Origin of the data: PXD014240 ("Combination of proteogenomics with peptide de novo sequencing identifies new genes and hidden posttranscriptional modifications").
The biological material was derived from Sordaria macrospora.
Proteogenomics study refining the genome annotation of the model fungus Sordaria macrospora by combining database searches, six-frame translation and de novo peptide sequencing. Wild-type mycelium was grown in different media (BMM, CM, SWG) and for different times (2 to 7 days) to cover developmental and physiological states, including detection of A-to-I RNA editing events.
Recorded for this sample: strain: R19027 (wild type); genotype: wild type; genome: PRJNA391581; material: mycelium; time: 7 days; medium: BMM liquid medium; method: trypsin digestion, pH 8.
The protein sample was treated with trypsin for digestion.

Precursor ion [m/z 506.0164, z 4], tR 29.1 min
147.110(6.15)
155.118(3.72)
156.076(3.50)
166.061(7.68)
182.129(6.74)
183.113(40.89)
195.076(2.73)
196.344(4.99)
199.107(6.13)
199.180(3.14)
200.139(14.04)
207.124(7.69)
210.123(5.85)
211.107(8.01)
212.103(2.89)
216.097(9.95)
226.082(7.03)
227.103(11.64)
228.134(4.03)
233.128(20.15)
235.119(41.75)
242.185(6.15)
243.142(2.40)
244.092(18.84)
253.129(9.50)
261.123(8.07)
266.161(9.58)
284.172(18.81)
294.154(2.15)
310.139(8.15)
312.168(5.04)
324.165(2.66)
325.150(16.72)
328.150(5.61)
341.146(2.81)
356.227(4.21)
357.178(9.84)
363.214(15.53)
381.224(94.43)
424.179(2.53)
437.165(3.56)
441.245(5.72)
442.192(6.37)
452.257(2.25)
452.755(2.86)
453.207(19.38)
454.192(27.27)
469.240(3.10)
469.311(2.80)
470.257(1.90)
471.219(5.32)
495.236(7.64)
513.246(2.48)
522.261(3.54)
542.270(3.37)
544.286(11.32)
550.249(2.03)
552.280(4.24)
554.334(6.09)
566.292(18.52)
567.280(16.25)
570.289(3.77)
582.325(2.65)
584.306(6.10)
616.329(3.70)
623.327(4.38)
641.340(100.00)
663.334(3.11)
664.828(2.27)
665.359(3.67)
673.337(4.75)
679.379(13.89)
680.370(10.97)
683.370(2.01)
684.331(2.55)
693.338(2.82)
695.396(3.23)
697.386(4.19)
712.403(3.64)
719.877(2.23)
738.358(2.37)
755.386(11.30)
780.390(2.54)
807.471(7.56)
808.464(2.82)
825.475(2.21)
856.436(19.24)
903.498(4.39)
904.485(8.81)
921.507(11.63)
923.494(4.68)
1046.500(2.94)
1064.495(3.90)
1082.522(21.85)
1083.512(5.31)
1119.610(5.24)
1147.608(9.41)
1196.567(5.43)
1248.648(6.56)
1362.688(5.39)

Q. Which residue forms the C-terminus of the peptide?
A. Lysine, symbol K.

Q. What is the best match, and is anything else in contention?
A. QVNELLKNPETNPYPHK
Confidence: 0.99

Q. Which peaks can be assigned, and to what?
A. 284.172 y2; 381.224 y3; 544.286 y4; 641.340 y5; 755.386 y6; 856.436 y7; 1082.522 y9; 1196.567 y10; 228.134 b2; 471.219 b4; 584.306 b5; 697.386 b6; 825.475 b7; 266.161 y2-H2O; 363.214 y3-H2O; 738.358 y6-NH3; 210.123 b2-H2O; 211.107 b2-NH3; 324.165 b3-H2O; 325.150 b3-NH3; 453.207 b4-H2O; 454.192 b4-NH3; 566.292 b5-H2O; 567.280 b5-NH3; 679.379 b6-H2O; 807.471 b7-H2O; 808.464 b7-NH3; 921.507 b8-H2O; 1147.608 b10-H2O; 1248.648 b11-H2O; 1362.688 b12-H2O; 200.139 a2; 199.107 internal PE-CO; 207.124 internal PH-CO; 212.103 internal NP; 216.097 internal TN; 226.082 internal NE-H2O; 227.103 internal PE; 233.128 internal PY-CO; 235.119 internal PH; 242.185 internal LK; 243.142 internal KN; 244.092 internal NE; 261.123 internal PY; 310.139 internal PET-H2O; 328.150 internal PET; 341.146 internal NPE; 356.227 internal LKN; 357.178 internal NEL; 442.192 internal NPET; 469.240 internal KNPE; 469.311 internal LLKN; 470.257 internal NELL; 495.236 internal PYPH

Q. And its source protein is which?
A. lysine--tRNA ligase (SMACR_01083, A0A8S8ZWU0), residues 85 to 101.

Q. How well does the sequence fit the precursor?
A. Taking 506.0167 as the calculated m/z, the error equals -0.6 ppm.